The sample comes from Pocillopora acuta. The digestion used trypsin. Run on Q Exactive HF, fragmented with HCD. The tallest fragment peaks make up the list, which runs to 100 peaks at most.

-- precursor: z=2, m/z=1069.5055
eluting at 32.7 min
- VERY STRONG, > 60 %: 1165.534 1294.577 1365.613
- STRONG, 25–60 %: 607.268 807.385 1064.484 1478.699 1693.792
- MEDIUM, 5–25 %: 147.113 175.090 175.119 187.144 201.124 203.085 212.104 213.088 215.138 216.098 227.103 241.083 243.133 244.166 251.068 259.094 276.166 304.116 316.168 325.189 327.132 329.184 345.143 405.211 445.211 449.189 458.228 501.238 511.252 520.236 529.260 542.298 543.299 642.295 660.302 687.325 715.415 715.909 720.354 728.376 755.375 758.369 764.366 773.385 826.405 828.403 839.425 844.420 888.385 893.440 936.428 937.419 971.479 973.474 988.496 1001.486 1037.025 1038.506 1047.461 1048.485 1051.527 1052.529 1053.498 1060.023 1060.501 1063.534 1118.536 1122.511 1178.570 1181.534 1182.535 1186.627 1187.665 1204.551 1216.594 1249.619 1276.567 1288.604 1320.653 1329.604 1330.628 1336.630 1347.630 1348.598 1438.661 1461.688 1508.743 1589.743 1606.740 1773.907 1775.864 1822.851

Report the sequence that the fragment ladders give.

Precursor: m/z 1069.5055; charge: 2+; neutral mass: 2136.996 Da.

Stepping through the y ions from the C-terminus, beginning from water plus a proton (19.018):
y1 175.119: +156.101 = R
y2 276.166: +101.047 = T
y3 405.211: +129.045 = E
y4 520.236: +115.025 = D
y5 607.268: +87.032 = S
y6 720.354: +113.086 = L/I
y7 807.385: +87.031 = S
y8 936.428: +129.043 = E
y9 1064.484: +128.056 = Q
y10 1165.534: +101.050 = T
y11 1294.577: +129.043 = E
y12 1365.613: +71.036 = A
y13 1478.699: +113.086 = L/I
y14 1606.740: +128.041 = Q
y15 1693.792: +87.052 = S
Going from the last y ion to the whole peptide (MH+): 444.21 = an open gap

b ions read from the N-terminal end; the starting point is a proton (1.007):
b2 203.085: +202.078 = possibly A + M, or D + S, or T + T
b3 316.168: +113.083 = L/I
b4 445.211: +129.043 = E
b6 660.302: +215.091 = possibly N + T, or Q + S
b7 773.385: +113.083 = L/I
b8 844.420: +71.035 = A
b9 973.474: +129.054 = E

Reading, N- to C-terminus: <gap 202.078>LESQLAETQESLSDETR (unresolved stretches are given as masses). Read L as L or I.

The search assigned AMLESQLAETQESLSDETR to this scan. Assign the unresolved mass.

AM accounts for the 202.078 gap (calc. 202.078).
Calculated mass 2136.984 Da; observed 2136.996 Da.

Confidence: 90%
Labelled peaks: a2 at 175.090, y1 at 175.119, internal SL at 201.124, b2 at 203.085, internal LE-CO at 215.138, internal SQ at 216.098, internal LE at 243.133, y2 at 276.166, b3 at 316.168, internal ESQ-H2O at 327.132, internal SQL at 329.184, internal ESQ at 345.143, y3 at 405.211, b4 at 445.211, internal LESQ at 458.228, y4 at 520.236, y5 at 607.268, b6-H2O at 642.295, b6 at 660.302, y6 at 720.354, b7-H2O at 755.375, b7 at 773.385, y7 at 807.385, b8-H2O at 826.405, b8 at 844.420, y8 at 936.428, b9 at 973.474, y9-NH3 at 1047.461, parent-H2O²⁺ at 1060.501, y9 at 1064.484, y10 at 1165.534, y11-H2O at 1276.567, y11 at 1294.577, y12-NH3 at 1348.598, y12 at 1365.613, y13 at 1478.699, y14-NH3 at 1589.743, y14 at 1606.740, y15 at 1693.792